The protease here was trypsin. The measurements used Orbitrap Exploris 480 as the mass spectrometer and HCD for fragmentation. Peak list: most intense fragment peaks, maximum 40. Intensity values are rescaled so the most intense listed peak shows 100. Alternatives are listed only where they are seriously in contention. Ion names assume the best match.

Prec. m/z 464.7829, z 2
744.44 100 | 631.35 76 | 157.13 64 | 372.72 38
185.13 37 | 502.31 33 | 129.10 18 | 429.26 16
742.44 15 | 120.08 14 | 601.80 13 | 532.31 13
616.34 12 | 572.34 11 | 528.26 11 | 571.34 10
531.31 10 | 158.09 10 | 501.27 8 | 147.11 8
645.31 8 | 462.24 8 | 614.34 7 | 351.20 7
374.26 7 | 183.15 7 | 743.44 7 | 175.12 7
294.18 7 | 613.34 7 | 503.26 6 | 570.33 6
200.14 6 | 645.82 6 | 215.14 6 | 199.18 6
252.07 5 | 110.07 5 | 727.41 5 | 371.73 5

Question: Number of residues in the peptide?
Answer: The peptide has 8 residues.

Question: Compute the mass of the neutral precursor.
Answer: 927.551 Da, calculated as (m/z − 1.00728) × 2.

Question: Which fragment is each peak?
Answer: y1-H2O = 129.10, y1 = 147.11, a2 = 157.13, b2 = 185.13, y6²⁺ = 372.72, y7²⁺ = 429.26, y4 = 502.31, y5-H2O = 613.34, y5 = 631.35, y6-NH3 = 727.41, y6 = 744.44

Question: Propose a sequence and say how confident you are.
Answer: ALLEQARK 0.99

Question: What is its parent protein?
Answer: Pantothenate synthetase (panC, B2UND0), residues 39 to 46.

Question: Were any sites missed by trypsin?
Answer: Yes, 1; the enzyme did not cut after R7.

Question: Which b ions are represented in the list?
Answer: b2.